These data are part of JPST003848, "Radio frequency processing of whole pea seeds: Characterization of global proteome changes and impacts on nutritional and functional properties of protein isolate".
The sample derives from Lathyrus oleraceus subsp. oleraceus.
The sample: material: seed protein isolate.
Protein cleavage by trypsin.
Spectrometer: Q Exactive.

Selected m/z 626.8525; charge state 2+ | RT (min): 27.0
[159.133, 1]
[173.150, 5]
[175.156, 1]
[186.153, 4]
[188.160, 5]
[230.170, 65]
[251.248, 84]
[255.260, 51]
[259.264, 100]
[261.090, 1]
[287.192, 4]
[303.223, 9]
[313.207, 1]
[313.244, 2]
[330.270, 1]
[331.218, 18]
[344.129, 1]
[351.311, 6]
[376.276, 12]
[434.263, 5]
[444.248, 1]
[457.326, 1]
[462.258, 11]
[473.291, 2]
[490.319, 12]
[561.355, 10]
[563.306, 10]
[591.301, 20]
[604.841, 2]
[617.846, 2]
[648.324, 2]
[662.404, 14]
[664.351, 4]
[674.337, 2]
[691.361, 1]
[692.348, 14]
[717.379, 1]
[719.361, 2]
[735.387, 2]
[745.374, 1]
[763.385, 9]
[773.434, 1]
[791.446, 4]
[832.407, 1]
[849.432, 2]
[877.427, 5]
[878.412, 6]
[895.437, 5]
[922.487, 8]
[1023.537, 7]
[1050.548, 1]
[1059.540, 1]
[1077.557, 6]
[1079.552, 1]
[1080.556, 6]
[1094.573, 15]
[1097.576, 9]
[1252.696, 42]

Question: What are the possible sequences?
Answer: {"[+229.1629]-TMETANK[+229.1629]": "99%"}

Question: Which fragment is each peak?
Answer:
230.170 → intact tag
303.223 → a1
331.218 → b1
376.276 → y1
434.263 → a2
444.248 → b2-H2O
462.258 → b2
473.291 → y2-NH3
490.319 → y2
561.355 → y3
563.306 → a3
591.301 → b3
617.846 → precursor-H2O^2
662.404 → y4
664.351 → a4
674.337 → b4-H2O
692.348 → b4
735.387 → a5
745.374 → b5-H2O
763.385 → b5
773.434 → y5-H2O
791.446 → y5
849.432 → a6
877.427 → b6
922.487 → y6
1252.696 → precursor